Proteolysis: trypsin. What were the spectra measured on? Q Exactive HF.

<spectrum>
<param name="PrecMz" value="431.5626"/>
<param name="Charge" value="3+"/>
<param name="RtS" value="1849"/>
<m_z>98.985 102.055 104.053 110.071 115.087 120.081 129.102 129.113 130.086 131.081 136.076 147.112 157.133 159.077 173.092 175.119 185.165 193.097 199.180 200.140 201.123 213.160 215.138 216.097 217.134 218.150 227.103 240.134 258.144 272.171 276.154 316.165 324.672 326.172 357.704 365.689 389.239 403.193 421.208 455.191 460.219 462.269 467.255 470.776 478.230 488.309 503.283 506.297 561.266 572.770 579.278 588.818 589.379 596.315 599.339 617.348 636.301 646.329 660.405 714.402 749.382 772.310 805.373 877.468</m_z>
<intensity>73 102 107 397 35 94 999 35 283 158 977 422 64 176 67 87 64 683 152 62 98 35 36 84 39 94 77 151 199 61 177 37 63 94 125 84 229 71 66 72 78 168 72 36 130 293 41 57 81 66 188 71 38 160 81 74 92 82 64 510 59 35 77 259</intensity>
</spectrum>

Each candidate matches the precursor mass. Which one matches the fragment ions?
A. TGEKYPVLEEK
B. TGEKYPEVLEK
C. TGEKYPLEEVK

B, i.e. TGEKYPEVLEK. How many b and y ions does each candidate match? 10 for A, 14 for B and 9 for C.

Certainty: very strong, 99%
Peaks accounted for:
- 147.11: y1
- 276.15: y2
- 389.24: y3
- 488.31: y4
- 617.35: y5
- 714.40: y6
- 357.70: y6++
- 877.47: y7
- 503.28: y8++
- 596.32: y10++
- 159.08: b2
- 579.28: b5
- 805.37: b7
- 403.19: b7++
- 129.10: y1-H2O
- 130.09: y1-NH3
- 258.14: y2-H2O
- 599.34: y5-H2O
- 561.27: b5-H2O
- 131.08: a2
- 185.17: int(VL-CO)
- 213.16: int(VL)
- 227.10: int(PE)
- 326.17: int(PEV)
- 421.21: int(EKY)
- 478.23: int(GEKY)
- 102.06: Imm-E
- 136.08: Imm-Y